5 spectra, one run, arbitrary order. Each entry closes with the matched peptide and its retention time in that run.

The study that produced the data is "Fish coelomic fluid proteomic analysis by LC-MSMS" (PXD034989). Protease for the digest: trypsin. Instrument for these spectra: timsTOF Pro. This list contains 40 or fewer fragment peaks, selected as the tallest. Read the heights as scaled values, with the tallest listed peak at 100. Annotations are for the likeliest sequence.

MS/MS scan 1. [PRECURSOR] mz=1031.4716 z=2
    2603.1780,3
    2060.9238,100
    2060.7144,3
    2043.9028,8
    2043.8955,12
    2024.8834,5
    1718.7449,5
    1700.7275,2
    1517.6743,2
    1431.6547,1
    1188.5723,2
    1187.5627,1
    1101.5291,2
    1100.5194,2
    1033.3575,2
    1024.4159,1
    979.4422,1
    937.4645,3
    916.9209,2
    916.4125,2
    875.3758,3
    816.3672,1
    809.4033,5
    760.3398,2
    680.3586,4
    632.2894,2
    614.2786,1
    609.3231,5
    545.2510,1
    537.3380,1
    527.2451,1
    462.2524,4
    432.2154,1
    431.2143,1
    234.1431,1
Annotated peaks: 234.14 y2 +SK; 462.25 y4 +DI; 609.32 y5 +F; 680.36 y6 +A; 809.40 y7 +E; 937.46 y8 +Q; 1100.52 y9 +Y; 1187.56 y10 +S; 1517.67 y13 +SQD; 816.37 y14^2 +N; 1718.74 y15 +S; 916.41 y16^2 +I; 431.21 b4; 545.25 b5 +N; 632.29 b6 +S; 760.34 b7 +Q; 875.38 b8 +D; 1700.73 y15-18; 527.25 b5-18; 614.28 b6-18; 916.92 y16^2+i; 1101.53 y9+i; 1188.57 y10+i
Best match: ETISNSQDSYQEAFDISK
Conf.: 99%
RT: 55.8 min

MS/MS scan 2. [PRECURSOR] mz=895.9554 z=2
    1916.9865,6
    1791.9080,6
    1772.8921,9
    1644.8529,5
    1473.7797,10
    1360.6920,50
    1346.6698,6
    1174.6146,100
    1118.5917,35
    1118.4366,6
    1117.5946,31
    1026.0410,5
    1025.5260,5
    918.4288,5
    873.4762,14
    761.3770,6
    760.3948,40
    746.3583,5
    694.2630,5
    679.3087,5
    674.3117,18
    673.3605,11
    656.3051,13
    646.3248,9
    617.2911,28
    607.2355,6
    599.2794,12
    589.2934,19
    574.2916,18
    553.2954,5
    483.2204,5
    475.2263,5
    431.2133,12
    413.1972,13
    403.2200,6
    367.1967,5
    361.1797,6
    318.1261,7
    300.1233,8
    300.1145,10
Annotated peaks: 361.18 y3 +GER; 475.23 y4 +N; 574.29 y5 +V; 673.36 y6 +V; 760.39 y7 +S; 873.48 y8 +L; 1117.59 y10 +PF; 1174.61 y11 +G; 1360.69 y12 +W; 1473.78 y13 +L; 318.13 b3 +ETS; 431.21 b4 +L; 617.29 b5 +W; 674.31 b6 +G; 918.43 b8 +PF; 413.20 b4-18; 599.28 b5-18; 656.31 b6-18; 403.22 a4; 589.29 a5; 1118.59 y10+i
Best match: ETSLWGPFLSVVNGER
Conf.: 99%
RT: 91.9 min

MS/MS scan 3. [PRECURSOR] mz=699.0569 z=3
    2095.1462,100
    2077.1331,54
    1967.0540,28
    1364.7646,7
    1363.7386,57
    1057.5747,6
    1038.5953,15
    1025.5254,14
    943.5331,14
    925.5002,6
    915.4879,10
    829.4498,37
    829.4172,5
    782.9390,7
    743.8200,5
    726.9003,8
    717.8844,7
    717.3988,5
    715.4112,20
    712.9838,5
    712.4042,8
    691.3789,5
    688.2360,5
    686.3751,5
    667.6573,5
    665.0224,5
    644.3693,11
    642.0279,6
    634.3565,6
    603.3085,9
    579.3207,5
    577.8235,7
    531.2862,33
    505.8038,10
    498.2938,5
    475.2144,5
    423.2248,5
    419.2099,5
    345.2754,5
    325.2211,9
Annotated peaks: 531.29 y5; 644.37 y6 +L; 715.41 y7 +A; 829.45 y8 +N; 1057.57 y10 +DL; 634.36 y12^2 +PL; 1364.76 y13 +P; 1967.05 y18; 325.22 b3 +KPV; 603.31 b5 +YD; 925.50 b8 +KPP; 1038.60 b9 +L; 782.94 b14^2; 1363.74 b12-17; 717.40 b13-18^2; 717.88 b13-17^2; 2095.15 p; 423.22 internal PPLD; 475.21 internal PVYD
Best match: KPVYDKPPLDLNALGELGR
Conf.: 99%
RT: 69.0 min

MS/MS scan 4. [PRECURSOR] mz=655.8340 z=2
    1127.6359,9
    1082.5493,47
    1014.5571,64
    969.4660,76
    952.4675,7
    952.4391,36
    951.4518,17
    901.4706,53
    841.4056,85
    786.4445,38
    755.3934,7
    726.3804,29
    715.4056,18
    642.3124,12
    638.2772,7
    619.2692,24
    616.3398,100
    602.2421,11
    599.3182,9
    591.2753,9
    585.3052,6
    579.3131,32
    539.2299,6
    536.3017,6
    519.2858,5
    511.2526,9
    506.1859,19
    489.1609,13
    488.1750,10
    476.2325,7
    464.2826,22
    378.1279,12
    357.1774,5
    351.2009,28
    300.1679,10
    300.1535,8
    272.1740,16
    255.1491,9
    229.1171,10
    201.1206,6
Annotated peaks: 351.20 y3 +FGK; 464.28 y4 +I; 579.31 y5 +D; 726.38 y6 +F; 841.41 y7 +D; 969.47 y8 +Q; 1082.55 y9 +I; 229.12 b2 +EV; 951.45 y8-18; 952.44 y8-17; 476.23 y8-18^2; 201.12 a2; 357.18 internal IQD; 378.13 internal DFD; 506.19 internal QDFD
Best match: EVIQDFDIFGK
Conf.: 99%
RT: 76.8 min

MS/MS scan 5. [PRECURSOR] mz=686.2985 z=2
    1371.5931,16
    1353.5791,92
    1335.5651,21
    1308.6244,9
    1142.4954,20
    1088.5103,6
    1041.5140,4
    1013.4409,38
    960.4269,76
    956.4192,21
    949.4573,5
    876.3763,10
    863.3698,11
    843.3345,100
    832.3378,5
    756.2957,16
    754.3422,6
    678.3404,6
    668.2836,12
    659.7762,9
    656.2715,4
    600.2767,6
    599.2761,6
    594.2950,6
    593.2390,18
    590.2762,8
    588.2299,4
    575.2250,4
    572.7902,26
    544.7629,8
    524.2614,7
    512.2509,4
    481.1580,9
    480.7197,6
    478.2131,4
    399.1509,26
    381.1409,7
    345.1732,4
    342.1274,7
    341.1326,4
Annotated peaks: 478.21 y4; 593.24 y5 +D; 756.30 y6 +Y; 843.33 y7 +S; 956.42 y8 +L; 1013.44 y9 +G; 345.17 y3-18; 575.23 y5-18; 342.13 b3-17; 399.15 b4-17; 876.38 b8-18; 1371.59 p; 481.16 internal SYDD
Best match: QTEGLSYDDESK
Conf.: 99%
RT: 20.2 min